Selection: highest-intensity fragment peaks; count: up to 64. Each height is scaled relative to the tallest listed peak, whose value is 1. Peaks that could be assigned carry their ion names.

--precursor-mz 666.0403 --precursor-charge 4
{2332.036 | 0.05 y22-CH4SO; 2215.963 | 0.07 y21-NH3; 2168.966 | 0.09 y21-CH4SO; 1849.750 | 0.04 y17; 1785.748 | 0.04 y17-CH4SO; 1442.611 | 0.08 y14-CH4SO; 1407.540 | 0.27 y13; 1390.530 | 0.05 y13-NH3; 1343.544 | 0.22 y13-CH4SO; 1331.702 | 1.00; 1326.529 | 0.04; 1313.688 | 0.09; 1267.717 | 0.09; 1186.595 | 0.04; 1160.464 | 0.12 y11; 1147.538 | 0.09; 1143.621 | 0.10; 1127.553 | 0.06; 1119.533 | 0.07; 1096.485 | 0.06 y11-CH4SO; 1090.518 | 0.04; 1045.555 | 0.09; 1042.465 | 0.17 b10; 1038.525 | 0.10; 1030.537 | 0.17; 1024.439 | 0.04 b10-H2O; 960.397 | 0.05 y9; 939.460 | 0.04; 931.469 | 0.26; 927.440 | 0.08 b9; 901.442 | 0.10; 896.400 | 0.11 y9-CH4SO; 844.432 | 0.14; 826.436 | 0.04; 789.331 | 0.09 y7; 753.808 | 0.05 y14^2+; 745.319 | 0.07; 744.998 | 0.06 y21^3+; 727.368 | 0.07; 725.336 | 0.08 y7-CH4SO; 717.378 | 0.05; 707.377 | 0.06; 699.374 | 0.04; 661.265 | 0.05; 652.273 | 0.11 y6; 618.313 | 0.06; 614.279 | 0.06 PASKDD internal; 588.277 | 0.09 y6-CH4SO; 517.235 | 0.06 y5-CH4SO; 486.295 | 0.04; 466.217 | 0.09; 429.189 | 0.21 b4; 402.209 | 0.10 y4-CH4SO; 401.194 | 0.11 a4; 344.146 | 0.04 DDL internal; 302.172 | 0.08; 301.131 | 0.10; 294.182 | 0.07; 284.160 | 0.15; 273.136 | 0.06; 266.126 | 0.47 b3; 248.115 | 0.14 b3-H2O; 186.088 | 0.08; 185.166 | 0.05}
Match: GAHYPASKDDLVSC(+57.02)AEGNHADSGM(+15.99)R - 0.99
Modified residues: carbamidomethylation on C14 and oxidation on M24
Formula: C107H165N35O41S2
Precursor mass error: -0.9 ppm
Intensity explained: 47%
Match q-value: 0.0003
Protein: DUF2795 domain-containing protein (SRIMR7_08380, A0ABY3YW40)
Protein positions: 15-39
Observed mass: 2660.132 Da

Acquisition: The sample comes from Streptomyces rimosus subsp. rimosus. The protease used was trypsin. Analysis was carried out on Q Exactive HF. Charge deconvolution was applied to those fragments whose charge was readable.